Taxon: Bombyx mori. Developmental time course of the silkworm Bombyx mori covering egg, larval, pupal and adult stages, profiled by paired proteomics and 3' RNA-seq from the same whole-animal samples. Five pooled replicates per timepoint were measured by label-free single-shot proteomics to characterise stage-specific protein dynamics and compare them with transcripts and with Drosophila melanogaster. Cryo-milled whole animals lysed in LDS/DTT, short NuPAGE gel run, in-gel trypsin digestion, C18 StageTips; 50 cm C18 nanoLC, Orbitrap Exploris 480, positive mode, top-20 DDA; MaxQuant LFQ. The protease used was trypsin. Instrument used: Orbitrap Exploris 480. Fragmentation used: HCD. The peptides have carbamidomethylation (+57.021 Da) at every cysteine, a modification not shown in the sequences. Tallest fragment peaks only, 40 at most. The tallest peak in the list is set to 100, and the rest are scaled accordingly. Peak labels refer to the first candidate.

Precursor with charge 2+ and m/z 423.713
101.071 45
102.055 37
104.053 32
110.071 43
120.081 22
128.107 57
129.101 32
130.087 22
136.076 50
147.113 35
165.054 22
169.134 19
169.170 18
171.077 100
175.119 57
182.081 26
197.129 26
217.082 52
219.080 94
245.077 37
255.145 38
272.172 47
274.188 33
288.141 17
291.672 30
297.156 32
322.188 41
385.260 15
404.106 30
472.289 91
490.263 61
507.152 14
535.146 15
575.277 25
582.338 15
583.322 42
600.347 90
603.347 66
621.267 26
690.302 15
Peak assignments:
175.119 y1
272.172 y2
385.260 y3
472.289 y4
600.347 y5
255.145 y2-NH3
582.338 y5-H2O
583.322 y5-NH3
291.672 y5-H2O^2
219.080 a2
101.071 immonium Q
104.053 immonium M
Proposed sequence: DMQSLPR
Posterior probability: 0.99
Modifications: none
Chemical formula: C34H59N11O12S
Intensity explained: 38%
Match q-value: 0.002
Stretches of unproven order: D1-M2